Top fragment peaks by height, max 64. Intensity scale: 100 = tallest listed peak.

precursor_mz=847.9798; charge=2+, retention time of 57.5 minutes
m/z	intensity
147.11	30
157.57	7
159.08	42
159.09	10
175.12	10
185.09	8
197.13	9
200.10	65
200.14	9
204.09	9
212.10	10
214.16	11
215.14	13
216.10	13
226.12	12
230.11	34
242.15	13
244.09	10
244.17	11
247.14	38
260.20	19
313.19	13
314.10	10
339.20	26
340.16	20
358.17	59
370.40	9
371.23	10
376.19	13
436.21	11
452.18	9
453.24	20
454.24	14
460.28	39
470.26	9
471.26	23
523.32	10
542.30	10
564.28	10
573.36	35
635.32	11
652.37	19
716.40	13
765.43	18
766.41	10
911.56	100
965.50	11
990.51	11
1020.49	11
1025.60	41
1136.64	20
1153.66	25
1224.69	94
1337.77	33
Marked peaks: 147.11 -> y1+, 159.08 -> b2+, 200.10 -> int. AQ, 212.10 -> b3-H2O+, 226.12 -> int. PQ, 230.11 -> b3+, 260.20 -> y2+, 313.19 -> int. AQI, 339.20 -> int. PQL, 340.16 -> b4-H2O+, 358.17 -> b4+, 371.23 -> y3-H2O+, 453.24 -> b5-H2O+, 460.28 -> y4+, 471.26 -> b5+, 542.30 -> b6+, 573.36 -> y5+, 652.37 -> int. PQLLAE, 911.56 -> y8+, 1025.60 -> y9+, 1136.64 -> y10-NH3+, 1153.66 -> y10+, 1224.69 -> y11+, 1337.77 -> y12+
Match: SAAQIAQNPQLLAELK
ID confidence: 99%
Next best: none in contention
Calculated monoisotopic mass: 1693.9363 Da
Precursor mass error: +5.2 ppm
Matched intensity: 69%
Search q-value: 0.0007
Observed mass: 1693.945 Da
Order not fixed by the main ion series: S1-A2, P9-L11, A13-E14

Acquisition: Peptides were generated by digestion with trypsin. The mass spectrometer was Orbitrap Fusion Lumos.